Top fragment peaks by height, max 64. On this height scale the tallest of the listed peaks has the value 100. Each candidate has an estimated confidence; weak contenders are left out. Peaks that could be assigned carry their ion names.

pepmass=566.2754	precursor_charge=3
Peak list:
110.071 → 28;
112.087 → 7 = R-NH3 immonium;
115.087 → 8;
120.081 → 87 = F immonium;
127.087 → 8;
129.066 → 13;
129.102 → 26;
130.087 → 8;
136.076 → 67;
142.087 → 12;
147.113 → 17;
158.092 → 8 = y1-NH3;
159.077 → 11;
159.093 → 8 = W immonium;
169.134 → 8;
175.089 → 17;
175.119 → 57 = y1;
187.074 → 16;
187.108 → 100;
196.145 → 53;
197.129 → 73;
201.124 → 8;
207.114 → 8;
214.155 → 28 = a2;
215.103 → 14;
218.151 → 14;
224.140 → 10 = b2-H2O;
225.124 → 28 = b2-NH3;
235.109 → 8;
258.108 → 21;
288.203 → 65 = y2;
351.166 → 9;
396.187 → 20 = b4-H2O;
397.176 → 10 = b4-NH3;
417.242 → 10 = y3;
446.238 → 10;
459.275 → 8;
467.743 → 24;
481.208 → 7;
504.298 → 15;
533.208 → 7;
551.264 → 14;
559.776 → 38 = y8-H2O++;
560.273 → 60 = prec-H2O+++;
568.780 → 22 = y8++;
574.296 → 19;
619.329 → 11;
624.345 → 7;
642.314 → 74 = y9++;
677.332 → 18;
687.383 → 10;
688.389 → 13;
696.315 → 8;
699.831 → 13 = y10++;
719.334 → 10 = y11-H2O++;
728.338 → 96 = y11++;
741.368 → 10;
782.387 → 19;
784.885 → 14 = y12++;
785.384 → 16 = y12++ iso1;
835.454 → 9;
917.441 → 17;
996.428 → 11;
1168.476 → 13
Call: QLGDFWTRM(+15.99)EELR
How sure: leaning, 70%
Close rivals: QLGDFW(+15.99)TRMEELR (doubtful, 25%)
These differ only in where the modification sits.
Organism: Homo sapiens

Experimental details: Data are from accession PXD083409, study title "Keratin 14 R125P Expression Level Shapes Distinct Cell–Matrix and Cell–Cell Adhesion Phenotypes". Sample from Homo sapiens. Experimental condition: material: integrin adhesion complexes from keratinocytes; time: 72 h culture; extract: DTBP-crosslinked integrin adhesion complex isolation, in-gel trypsin digestion. Digested with trypsin. The mass spectrometer used for acquisition was Q Exactive HF.